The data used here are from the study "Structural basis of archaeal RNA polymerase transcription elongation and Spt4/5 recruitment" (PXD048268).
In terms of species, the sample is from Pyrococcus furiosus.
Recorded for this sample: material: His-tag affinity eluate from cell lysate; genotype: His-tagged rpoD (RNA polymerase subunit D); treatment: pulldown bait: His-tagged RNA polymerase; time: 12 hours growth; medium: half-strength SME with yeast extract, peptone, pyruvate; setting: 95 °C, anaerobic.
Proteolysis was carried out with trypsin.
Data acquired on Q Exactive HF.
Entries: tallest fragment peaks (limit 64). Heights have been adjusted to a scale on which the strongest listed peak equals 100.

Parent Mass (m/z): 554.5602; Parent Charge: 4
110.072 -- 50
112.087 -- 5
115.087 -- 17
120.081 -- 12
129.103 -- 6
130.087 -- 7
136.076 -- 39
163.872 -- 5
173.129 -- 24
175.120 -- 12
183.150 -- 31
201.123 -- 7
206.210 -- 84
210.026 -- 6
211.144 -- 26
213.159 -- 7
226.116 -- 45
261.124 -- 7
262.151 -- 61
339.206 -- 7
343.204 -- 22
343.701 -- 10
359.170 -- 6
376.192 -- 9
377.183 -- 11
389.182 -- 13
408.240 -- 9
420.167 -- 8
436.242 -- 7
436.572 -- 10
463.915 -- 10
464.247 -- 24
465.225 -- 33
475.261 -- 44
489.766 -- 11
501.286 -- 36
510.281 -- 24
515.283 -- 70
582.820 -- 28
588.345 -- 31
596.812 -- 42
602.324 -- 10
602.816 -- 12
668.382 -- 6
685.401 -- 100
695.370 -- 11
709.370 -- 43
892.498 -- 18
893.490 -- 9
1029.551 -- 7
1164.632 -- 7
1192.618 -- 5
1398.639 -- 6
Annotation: y1 +R (175.120), y2 +S (262.151), y3 +N (376.192), y4 +V (475.261), y5 +L (588.345), y6 +P (685.401), y6(2+) (343.204), b8 (892.498), b9 +H (1029.551), b9(2+) (515.283), b10 +Y (1192.618), b10(2+) (596.812), b12(2+) +PQ (709.370), y3-NH3 (359.170), a10 (1164.632), int IP-CO (183.150), int IP (211.144), int LV (213.159), int PQ (226.116), int YP (261.124), int YPQ (389.182), imm. H (110.072), imm. R-NH3 (112.087), imm. Y (136.076)
Leading candidate: VDTRGHLLHYPQIPLVNSR - high, 99%
Calculated mass: 2214.2022 Da; Precursor mass error: +4.3 ppm; Explained intensity: 61%; Stretches of unproven order: V1-L8, P11-Q12